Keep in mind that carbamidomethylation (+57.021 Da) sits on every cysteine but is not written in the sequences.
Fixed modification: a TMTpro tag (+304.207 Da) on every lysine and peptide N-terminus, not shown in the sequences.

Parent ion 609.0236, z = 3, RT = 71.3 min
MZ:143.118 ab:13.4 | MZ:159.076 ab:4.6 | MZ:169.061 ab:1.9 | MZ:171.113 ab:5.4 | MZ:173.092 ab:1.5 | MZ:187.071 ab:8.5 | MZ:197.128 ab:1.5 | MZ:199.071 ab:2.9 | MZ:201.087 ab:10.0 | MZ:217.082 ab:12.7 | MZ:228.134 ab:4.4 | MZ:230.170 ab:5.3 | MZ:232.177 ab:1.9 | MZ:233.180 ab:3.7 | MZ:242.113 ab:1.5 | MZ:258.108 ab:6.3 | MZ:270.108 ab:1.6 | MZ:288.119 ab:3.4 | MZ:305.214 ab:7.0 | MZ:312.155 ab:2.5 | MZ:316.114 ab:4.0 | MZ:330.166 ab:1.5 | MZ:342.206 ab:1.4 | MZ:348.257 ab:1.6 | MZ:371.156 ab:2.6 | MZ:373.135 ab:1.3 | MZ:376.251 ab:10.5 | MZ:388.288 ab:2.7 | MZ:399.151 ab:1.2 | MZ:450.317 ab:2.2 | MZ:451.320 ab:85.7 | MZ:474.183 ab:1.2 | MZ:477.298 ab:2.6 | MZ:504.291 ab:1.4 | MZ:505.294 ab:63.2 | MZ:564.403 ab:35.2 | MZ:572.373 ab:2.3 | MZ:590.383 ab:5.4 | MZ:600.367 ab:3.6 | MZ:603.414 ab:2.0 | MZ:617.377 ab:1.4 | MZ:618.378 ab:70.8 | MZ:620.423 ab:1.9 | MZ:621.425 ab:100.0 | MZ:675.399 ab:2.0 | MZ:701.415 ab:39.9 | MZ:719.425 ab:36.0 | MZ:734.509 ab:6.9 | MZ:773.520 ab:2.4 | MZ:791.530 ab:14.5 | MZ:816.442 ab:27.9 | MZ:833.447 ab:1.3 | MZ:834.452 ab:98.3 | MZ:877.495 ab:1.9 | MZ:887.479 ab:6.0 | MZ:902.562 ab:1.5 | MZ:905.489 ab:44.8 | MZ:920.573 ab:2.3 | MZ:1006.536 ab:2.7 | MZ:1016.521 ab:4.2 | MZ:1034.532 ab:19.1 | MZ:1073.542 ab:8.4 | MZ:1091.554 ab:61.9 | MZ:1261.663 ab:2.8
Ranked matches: {"AEITDAEGLGLK": "99%"}
PTMs: only the fixed ones
Theoretical neutral mass: 1824.0490 Da
Mass error: -0.0 ppm
Explained intensity: 96%
Bond coverage: 11 of 11
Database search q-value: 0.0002
Order not shown by the fragments: none
Peak identities: y1 (451.320), y2 (564.403), y3 (621.425), y4 (734.509), y5 (791.530), y6 (920.573), b1 (376.251), b2 (505.294), b3 (618.378), b4 (719.425), b5 (834.452), b6 (905.489), b7 (1034.532), b8 (1091.554), b10 (1261.663), y3-H2O (603.414), y6-H2O (902.562), b3-H2O (600.367), b4-H2O (701.415), b5-H2O (816.442), b6-H2O (887.479), b7-H2O (1016.521), b8-H2O (1073.542), a1 (348.257), a2 (477.298), a3 (590.383), a6 (877.495), a7 (1006.536), GL-CO internal (143.118), DA-CO internal (159.076), GL internal (171.113), AE-CO internal (173.092), DA internal (187.071), TD-H2O internal (199.071), AE internal (201.087), TD internal (217.082), GLG internal (228.134), AEG internal (258.108), TDA-H2O internal (270.108), TDA internal (288.119), ITD-H2O internal (312.155), DAE internal (316.114), ITD internal (330.166), DAEG internal (373.135), cleaved tag (305.214)

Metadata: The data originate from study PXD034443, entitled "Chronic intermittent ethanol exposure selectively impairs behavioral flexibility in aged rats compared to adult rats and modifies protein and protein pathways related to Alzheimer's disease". Sample source (organism): Rattus norvegicus. Sample details: material: hippocampus; time: aged (70 weeks old at start); tmt mix: ethanol gavage and water gavage rats; fraction: 21. The proteins underwent trypsin digestion. What were the spectra measured on? Q Exactive HF.